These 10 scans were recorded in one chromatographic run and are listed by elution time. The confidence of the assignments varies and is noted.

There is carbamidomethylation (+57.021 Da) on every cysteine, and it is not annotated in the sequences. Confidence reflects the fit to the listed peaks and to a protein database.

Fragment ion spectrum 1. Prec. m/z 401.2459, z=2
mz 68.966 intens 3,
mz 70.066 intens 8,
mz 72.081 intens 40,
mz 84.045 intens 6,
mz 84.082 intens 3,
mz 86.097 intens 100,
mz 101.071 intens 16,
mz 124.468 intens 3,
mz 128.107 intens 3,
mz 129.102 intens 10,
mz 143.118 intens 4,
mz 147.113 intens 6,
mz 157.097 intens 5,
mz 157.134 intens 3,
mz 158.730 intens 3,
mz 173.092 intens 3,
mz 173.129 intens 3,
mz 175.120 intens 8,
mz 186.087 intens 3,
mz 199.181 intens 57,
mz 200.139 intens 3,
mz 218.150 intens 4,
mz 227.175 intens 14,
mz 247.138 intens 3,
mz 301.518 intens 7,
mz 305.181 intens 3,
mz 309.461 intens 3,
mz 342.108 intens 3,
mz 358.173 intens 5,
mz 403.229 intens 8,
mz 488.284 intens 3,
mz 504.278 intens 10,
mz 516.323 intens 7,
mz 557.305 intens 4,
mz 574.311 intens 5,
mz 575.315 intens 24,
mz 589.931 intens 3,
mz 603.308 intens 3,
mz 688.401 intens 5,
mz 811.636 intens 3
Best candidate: LLATGQAK
Conf.: 95%
Formula: C35H64N10O11
Explained intensity: 69%
Bonds covered: 6 of 7
Ion assignments:
147.113	y1
218.150	y2
403.229	y4
504.278	y5
575.315	y6
688.401	y7
227.175	b2
129.102	y1-18
200.139	y2-18
557.305	y6-18
199.181	a2
173.092	internal-AT
186.087	internal-GQ
358.173	internal-ATGQ
84.045	Imm-Q-17
84.082	Imm-K-17
86.097	Imm-L/I
101.071	Imm-Q

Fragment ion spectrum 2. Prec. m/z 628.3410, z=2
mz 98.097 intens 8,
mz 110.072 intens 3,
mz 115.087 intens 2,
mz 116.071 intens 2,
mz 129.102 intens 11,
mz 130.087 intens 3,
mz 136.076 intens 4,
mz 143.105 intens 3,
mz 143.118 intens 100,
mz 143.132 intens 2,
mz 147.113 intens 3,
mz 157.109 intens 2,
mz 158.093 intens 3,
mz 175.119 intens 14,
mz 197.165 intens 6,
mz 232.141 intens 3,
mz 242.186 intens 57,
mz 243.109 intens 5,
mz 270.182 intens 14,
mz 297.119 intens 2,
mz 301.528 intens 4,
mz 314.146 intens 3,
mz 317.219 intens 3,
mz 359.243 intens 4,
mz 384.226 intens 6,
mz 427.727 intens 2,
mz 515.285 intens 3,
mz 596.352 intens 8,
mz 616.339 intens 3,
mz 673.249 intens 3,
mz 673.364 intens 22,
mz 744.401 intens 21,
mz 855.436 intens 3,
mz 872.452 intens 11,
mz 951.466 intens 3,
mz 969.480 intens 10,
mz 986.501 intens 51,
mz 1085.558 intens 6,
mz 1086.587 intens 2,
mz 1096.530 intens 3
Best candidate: AALGAQAGGRMPR
Conf.: 85%
Formula: C51H90N20O15S
Explained intensity: 22%
Bonds covered: 5 of 12
Ion assignments:
175.119	y1
616.339	y5
673.364	y6
744.401	y7
872.452	y8
384.226	b5
157.109	y1-18
158.093	y1-17
855.436	y8-17
115.087	a2
314.146	internal-QAGG

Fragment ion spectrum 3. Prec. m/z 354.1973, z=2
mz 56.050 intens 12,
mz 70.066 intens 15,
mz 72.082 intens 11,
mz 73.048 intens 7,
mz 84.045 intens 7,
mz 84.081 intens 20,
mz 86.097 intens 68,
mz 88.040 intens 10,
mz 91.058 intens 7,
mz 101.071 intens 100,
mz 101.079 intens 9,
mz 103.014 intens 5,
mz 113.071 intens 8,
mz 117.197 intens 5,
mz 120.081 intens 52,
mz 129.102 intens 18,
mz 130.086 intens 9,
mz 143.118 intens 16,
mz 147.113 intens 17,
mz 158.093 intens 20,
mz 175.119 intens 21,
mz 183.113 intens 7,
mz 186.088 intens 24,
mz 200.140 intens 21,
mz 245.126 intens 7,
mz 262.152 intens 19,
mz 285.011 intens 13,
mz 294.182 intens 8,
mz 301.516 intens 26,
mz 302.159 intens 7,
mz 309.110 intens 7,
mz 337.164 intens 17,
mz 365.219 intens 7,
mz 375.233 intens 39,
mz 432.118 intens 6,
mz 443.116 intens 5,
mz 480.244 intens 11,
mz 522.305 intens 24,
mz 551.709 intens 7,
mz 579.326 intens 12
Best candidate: AGGTVFR
Conf.: 35%
Ion assignments:
175.119	y1
522.305	y4
579.326	y5
186.088	b3
101.071	a2
158.093	a3
72.082	Imm-V
120.081	Imm-F

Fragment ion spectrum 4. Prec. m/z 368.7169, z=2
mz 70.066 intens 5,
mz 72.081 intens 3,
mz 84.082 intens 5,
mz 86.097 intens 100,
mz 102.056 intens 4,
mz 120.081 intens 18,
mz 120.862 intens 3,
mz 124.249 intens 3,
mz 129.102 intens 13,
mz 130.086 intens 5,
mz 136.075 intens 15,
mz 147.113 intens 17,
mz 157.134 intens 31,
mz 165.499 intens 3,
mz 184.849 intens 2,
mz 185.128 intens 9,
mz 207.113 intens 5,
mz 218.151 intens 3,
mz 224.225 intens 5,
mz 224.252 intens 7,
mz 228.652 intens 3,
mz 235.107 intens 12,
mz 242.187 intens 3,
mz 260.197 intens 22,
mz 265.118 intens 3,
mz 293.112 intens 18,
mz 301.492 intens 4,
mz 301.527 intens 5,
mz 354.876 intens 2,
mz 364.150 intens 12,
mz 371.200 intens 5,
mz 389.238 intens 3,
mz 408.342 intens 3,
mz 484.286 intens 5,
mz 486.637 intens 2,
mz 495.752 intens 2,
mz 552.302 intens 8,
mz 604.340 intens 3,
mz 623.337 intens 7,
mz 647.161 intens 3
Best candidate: none found

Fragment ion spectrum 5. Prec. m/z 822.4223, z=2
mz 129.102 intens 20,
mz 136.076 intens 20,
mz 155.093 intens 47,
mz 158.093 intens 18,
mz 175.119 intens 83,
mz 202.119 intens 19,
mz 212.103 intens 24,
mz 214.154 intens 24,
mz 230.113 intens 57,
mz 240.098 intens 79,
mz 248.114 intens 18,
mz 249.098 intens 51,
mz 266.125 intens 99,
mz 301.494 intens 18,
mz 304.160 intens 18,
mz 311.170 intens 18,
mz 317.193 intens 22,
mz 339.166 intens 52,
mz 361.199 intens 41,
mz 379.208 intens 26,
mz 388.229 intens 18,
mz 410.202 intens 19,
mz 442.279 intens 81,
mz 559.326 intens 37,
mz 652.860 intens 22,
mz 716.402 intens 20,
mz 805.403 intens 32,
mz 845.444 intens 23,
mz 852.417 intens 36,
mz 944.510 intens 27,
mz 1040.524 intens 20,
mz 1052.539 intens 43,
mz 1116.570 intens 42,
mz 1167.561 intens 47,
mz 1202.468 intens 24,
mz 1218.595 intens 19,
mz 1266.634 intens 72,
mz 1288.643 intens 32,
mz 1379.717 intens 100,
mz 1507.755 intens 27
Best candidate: unassigned

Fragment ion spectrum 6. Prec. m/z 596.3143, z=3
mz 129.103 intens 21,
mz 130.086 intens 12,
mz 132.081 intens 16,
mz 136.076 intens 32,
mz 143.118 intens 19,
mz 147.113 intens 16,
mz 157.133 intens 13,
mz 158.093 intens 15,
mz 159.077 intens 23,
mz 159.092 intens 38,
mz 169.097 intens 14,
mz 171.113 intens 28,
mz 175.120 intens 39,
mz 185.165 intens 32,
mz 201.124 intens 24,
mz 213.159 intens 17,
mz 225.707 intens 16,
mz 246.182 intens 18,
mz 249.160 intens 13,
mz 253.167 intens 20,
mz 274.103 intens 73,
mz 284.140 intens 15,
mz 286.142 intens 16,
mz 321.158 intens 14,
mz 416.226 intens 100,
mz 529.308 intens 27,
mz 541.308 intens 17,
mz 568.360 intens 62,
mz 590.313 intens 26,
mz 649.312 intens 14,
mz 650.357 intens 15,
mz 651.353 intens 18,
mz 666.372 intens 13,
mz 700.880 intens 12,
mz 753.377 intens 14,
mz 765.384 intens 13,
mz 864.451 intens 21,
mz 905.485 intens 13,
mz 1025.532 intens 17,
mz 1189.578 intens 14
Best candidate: none found

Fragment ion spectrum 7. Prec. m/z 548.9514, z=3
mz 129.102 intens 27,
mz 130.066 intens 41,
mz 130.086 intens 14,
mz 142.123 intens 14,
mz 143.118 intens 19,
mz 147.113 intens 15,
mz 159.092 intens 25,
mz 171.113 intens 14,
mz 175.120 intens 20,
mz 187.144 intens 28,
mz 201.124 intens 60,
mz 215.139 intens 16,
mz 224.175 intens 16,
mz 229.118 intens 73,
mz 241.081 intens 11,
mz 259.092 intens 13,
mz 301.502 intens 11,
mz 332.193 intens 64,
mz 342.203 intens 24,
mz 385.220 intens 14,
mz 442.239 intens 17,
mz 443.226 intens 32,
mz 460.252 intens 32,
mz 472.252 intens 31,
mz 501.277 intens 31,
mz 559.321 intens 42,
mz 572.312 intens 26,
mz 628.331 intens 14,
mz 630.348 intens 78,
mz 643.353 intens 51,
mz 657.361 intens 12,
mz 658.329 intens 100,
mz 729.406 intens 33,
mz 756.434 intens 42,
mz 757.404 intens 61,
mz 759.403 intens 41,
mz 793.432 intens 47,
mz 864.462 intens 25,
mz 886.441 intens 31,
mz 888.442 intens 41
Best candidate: unidentified

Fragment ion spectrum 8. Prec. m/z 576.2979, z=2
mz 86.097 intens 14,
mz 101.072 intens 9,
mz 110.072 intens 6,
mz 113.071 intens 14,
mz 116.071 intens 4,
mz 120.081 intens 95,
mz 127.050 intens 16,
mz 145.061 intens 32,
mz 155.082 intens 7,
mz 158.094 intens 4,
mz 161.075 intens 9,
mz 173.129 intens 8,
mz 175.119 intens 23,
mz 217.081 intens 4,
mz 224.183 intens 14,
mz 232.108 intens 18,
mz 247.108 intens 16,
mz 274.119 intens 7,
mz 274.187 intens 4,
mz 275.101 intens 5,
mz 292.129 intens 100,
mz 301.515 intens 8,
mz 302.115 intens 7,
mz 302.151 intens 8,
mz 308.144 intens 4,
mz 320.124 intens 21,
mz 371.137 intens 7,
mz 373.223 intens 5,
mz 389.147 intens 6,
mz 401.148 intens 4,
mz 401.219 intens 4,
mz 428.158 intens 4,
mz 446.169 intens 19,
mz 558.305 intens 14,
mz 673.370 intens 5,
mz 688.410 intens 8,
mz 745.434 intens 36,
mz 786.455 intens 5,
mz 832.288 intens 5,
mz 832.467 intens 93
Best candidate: no reliable match

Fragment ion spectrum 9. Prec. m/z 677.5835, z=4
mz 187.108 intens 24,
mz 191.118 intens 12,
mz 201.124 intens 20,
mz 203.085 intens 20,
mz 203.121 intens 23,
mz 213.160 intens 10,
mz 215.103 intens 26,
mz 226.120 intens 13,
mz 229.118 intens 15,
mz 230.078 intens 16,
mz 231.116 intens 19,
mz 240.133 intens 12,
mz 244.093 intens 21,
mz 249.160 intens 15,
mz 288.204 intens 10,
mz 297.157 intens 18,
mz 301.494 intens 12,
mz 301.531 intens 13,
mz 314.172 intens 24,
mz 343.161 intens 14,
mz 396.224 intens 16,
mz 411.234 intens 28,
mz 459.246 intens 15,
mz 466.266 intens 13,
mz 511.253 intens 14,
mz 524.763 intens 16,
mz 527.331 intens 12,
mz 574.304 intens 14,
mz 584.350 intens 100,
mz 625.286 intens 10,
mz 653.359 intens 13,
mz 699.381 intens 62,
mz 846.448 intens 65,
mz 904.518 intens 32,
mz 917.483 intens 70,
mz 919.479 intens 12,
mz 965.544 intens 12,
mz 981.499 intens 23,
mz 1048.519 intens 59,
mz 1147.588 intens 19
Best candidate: no reliable match

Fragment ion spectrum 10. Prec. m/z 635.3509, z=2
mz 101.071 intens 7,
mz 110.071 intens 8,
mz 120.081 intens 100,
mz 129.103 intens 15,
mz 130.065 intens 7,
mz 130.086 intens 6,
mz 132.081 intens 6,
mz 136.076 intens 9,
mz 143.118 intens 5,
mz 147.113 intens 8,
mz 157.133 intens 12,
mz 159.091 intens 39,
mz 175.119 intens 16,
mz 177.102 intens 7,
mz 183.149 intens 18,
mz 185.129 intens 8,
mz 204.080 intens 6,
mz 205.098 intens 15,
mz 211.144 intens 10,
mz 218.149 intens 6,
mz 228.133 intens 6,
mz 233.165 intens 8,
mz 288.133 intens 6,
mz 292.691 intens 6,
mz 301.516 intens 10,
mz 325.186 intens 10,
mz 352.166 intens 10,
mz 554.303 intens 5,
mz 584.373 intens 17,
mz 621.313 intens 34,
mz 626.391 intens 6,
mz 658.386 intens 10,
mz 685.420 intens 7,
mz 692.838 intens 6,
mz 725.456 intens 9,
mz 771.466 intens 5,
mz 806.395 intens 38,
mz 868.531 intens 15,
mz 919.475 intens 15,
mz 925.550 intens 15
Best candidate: GTWGPLGEALLR
Conf.: 85%
Formula: C58H92N16O16
Explained intensity: 18%
Bonds covered: 5 of 11
Ion assignments:
175.119	y1
658.386	y6
771.466	y7
868.531	y8
925.550	y9
159.091	Imm-W

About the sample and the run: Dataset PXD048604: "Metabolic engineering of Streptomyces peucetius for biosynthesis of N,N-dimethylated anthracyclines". Sampled organism(s): Streptomyces peucetius subsp. caesius. Protein cleavage by trypsin. These are HCD spectra acquired on Q Exactive HF.